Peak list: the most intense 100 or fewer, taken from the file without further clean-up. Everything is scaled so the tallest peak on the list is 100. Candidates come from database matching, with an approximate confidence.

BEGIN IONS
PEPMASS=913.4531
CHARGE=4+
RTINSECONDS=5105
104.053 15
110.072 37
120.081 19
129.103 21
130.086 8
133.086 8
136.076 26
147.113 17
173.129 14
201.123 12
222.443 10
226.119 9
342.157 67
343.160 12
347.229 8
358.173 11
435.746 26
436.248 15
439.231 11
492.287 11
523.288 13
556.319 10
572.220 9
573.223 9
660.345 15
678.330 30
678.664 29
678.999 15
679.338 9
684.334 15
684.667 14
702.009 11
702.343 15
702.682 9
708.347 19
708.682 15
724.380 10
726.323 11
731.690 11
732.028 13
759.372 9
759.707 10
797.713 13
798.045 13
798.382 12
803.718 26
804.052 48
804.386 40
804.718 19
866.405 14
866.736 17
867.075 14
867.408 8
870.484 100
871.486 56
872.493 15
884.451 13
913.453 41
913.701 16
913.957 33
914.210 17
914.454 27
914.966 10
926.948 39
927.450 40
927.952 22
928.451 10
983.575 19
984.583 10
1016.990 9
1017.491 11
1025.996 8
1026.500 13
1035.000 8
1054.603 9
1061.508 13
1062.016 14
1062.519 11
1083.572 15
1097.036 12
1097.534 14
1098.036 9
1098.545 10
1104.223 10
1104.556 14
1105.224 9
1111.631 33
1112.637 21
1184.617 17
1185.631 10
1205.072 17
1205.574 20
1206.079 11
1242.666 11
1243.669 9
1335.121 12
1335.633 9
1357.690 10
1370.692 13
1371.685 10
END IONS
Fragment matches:
147.113,y_1 +K
523.288,y_5
660.345,y_6 +H
870.484,y_8 +PI
435.746,y_8++
983.575,y_9 +L
492.287,y_9++
1054.603,y_10 +A
1111.631,y_11 +G
556.319,y_11++
1242.666,y_12 +M
1357.690,y_13 +D
342.157,b_3 +FGH
926.948,b_17++
1025.996,b_19++ +PT
684.334,b_19+++
1061.508,b_20++ +A
1097.036,b_21++ +A
731.690,b_21+++
1205.072,b_23++ +TD
803.718,b_23+++
866.405,b_25+++ +MG
129.103,y_1-H2O
130.086,y_1-NH3
201.123,y_2-NH3
1016.990,b_19-H2O++
913.453,precursor++++
104.053,Imm-M
110.072,Imm-H
120.081,Imm-F
136.076,Imm-Y
343.160,b_3 13C
436.248,y_8++ 13C
684.667,b_19+++ 13C
732.028,b_21+++ 13C
804.052,b_23+++ 13C
804.386,b_23+++ 13C2
804.718,b_23+++ 13C3
866.736,b_25+++ 13C
867.075,b_25+++ 13C2
867.408,b_25+++ 13C3
871.486,y_8 13C
872.493,y_8 13C2
913.701,precursor++++ 13C
913.957,precursor++++ 13C2
914.210,precursor++++ 13C3
927.450,b_17++ 13C
927.952,b_17++ 13C2
928.451,b_17++ 13C3
984.583,y_9 13C
1017.491,b_19-H2O++ 13C
1026.500,b_19++ 13C
1062.016,b_20++ 13C
1062.519,b_20++ 13C2
1097.534,b_21++ 13C
1098.036,b_21++ 13C2
1098.545,b_21++ 13C3
1112.637,y_11 13C
1205.574,b_23++ 13C
1206.079,b_23++ 13C2
1243.669,y_12 13C
Suggested sequence: FGHPEVVNWLLHHGGGDPTAATDMGALPIHYAAAK [high]
Modified residues: none
Molecular formula: C166H244N46O46S
Theoretical neutral mass: 3649.7889 Da
Backbone bonds with an ion: 14 of 34
Protein: Espin (ESPN, B1AK53)
Residues: 114-148
Residues the ladder does not order: F1-H3, P4-D17, P18-T19, P28-I29, Y31-A34

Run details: Organism: Homo sapiens. Sample conditions: material: kidney tissue; method: LC-MS/MS, Q Exactive HF. Enzymatic digestion was performed using trypsin. The data were collected using HCD fragmentation.